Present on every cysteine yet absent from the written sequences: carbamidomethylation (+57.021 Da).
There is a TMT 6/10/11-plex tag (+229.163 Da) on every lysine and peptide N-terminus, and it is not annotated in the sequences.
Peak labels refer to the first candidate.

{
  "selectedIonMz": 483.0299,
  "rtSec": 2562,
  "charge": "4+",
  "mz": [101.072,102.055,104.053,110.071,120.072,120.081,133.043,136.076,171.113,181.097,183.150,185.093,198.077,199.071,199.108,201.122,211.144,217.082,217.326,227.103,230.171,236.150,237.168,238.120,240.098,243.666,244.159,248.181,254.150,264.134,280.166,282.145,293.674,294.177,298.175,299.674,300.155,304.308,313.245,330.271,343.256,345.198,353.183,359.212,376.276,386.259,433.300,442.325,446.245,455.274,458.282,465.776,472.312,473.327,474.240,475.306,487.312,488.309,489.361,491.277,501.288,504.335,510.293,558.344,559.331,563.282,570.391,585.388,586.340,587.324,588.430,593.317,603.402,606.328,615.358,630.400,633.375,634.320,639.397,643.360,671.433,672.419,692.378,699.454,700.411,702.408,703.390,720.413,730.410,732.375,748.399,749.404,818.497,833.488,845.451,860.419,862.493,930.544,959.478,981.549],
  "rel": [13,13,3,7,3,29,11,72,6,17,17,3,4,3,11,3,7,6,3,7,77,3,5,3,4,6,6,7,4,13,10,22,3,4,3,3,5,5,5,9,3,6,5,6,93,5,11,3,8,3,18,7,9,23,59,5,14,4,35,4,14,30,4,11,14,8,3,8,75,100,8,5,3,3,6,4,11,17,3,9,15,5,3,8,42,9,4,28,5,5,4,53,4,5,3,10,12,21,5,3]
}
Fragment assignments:
immonium Q 101.072
immonium E 102.055
whole tag 230.171
y2-NH3²⁺ 244.159
int PIS-H2O 280.166
int PTT-H2O 282.145
int PIS 298.175
int PTT 300.155
b1 345.198
y1 376.276
a2 446.245
y6²⁺ 465.776
b2 474.240
y2-NH3 487.312
y2 504.335
int PTTPI 510.293
a3 559.331
b3 587.324
y9²⁺ 615.358
y3 633.375
a4 672.419
b4 700.411
y4-H2O 702.408
y4-NH3 703.390
y4 720.413
y5 833.488
y6 930.544
b7-H2O 981.549
Ranked matches: {"DEILPTTPISEQK": 0.99}
Elemental formula: C80[13C]8H147N17[15N]2O28
Calculated mass: 1928.0872 Da
Explained intensity: 46%
Cleavages seen: 10 of 12
Observed mass: 1928.090 Da

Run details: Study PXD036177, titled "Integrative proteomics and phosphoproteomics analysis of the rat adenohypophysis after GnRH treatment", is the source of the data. The sample was obtained from Rattus norvegicus. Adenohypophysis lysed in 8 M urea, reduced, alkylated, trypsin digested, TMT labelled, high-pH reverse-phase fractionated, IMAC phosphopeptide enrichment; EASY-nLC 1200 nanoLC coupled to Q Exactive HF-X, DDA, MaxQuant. Conditions of this sample: material: adenohypophysis; multiplexed conditions: negative control and GnRH (gonadorelin) treated. The digest was prepared with trypsin. Frag. method: HCD.